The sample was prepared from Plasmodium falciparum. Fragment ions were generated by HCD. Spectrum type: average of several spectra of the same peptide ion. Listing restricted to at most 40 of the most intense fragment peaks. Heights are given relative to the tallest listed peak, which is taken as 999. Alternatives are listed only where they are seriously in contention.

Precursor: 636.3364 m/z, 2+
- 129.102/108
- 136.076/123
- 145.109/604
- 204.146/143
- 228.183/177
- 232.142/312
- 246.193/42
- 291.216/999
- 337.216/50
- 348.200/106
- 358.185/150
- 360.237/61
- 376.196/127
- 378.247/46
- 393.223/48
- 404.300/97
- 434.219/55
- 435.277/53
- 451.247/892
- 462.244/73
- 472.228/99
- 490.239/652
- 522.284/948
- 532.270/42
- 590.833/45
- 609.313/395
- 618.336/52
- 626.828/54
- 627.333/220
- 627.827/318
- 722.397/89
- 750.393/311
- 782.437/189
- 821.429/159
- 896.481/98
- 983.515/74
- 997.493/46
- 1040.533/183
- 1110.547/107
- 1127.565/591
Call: (+144.10)-SGSNFLAC(+57.02)K(+144.10)
Reliability: very strong, 99%
Close rivals: none
Modified residues: an iTRAQ 4-plex tag on the N-terminus, carbamidomethylation on C8 and an iTRAQ 4-plex tag on K9
Chemical formula: C49[13C]6H90N14[15N]2O16S
Theoretical neutral mass: 1270.6583 Da
Cleavages seen: 7 of 8
Protein match: Aspartyl aminopeptidase (M18AAP, Q8I2J3)
Assignments:
cleaved tag 145.109
a1 204.146
b1 232.142
y1 291.216
a3 348.200
b3-H2O 358.185
b3 376.196
y2-NH3 434.219
y2 451.247
a4 462.244
b4-H2O 472.228
b4 490.239
y3 522.284
y4-NH3 618.336
p-H2O²⁺ 627.333
p-NH3²⁺ 627.827
a6 722.397
b6 750.393
y5 782.437
b7 821.429
y6 896.481
y7 983.515
y8 1040.533